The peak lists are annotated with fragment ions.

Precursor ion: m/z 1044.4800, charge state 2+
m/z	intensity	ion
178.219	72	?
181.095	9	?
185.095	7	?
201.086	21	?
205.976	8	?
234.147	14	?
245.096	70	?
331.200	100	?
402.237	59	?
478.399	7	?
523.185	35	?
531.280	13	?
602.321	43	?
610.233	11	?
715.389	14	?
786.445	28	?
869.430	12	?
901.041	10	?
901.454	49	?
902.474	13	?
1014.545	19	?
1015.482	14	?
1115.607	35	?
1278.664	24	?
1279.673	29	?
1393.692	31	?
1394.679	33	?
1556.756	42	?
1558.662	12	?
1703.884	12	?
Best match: unknown

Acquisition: The specimen is from Pyropia haitanensis. Digestion protease: trypsin. The mass spectrometer used was Orbitrap Fusion Lumos, with HCD as the fragmentation method.